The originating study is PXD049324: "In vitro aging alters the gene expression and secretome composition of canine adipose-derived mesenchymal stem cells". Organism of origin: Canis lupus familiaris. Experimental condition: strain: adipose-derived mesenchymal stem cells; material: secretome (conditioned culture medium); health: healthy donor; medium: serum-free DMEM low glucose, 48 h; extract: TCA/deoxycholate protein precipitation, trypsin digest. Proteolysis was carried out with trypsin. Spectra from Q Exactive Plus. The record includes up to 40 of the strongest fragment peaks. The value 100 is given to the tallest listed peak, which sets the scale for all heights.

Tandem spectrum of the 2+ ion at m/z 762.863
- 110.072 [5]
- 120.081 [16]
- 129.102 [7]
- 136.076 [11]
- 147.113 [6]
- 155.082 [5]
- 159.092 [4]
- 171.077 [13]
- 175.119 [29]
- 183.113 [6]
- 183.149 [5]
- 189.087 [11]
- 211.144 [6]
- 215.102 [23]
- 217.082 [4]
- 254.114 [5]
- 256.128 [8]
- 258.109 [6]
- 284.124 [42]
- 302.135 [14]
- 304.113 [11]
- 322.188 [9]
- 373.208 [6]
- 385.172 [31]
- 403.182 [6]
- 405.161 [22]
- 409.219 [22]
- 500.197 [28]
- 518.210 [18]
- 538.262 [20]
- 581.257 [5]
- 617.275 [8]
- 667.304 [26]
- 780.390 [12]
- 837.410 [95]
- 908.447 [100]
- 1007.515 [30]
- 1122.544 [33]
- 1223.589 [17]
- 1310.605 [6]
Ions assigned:
m/z 120.081: imm. F
m/z 171.077: internal-TS-H2O
m/z 175.119: y1
m/z 189.087: internal-TS
m/z 215.102: b2
m/z 217.082: internal-TD
m/z 284.124: b3-H2O
m/z 302.135: b3
m/z 304.113: internal-STD
m/z 322.188: y2
m/z 385.172: b4-H2O
m/z 403.182: b4
m/z 405.161: internal-TSTD
m/z 409.219: y3
m/z 500.197: b5-H2O
m/z 518.210: b5
m/z 538.262: y4
m/z 617.275: b6
m/z 667.304: y5
m/z 780.390: y6
m/z 837.410: y7
m/z 908.447: y8
m/z 1007.515: y9
m/z 1122.544: y10
m/z 1223.589: y11
Top hit: [+42.0106]-ATSTDVAGLEESFR
Confidence: 99%
Modifications: acetylation on the N-terminus | Elemental formula: C64H101N17O26 | Calculated mass: 1523.7104 Da | Matched intensity: 87% | Bonds covered: 12 of 13 | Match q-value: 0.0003 | From protein: Tubulin polymerization-promoting protein family member 3 (TPPP3, A0A8C0SWX1) | Location: 2-15 | Taxon: Canis lupus | Precursor neutral mass: 1523.711 Da | Order not shown by the fragments: A1-T2